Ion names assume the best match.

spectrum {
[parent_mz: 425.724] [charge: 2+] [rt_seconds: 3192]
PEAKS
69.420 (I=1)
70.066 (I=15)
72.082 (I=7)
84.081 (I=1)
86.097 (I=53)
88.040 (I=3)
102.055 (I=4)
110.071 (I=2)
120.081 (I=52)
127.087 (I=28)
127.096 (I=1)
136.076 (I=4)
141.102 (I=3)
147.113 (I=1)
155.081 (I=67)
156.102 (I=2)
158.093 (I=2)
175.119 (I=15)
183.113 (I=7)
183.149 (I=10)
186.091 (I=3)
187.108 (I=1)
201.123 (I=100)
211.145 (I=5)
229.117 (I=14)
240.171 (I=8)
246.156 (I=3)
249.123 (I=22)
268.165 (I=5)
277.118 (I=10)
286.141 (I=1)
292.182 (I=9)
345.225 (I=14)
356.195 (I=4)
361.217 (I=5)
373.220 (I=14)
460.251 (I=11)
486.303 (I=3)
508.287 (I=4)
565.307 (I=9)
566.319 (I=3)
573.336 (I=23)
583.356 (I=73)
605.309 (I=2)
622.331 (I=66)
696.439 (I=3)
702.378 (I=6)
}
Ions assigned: 175.119 is y1 +R; 361.217 is y3 +SV; 508.287 is y4 +F; 565.307 is y5 +G; 622.331 is y6 +G; 229.117 is b2 +DL; 286.141 is b3 +G; 158.093 is y1-NH3; 605.309 is y6-NH3; 88.040 is a1; 201.123 is a2; 187.108 is internal SV; 72.082 is imm(V); 86.097 is imm(L/I); 120.081 is imm(F)
Likeliest peptide: DLGGFSVR, 0.99
Molecular formula: C37H59N11O12 | Monoisotopic mass: 849.4345 Da | Precursor neutral mass: 849.433 Da
Probable co-eluting peptide: GPIPLPTR, charge 2, m/z 425.76; its peaks: 155.081 is b2; 268.165 is b3; 373.220 is y3; 486.303 is y4; 583.356 is y5; 696.439 is y6

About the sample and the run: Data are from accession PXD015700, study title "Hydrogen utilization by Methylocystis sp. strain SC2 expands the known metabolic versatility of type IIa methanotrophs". Origin (species): Methylocystis hydrogenophila. Experimental condition: strain: SC2; material: cells. Enzyme: trypsin. The peptides were measured on Q Exactive.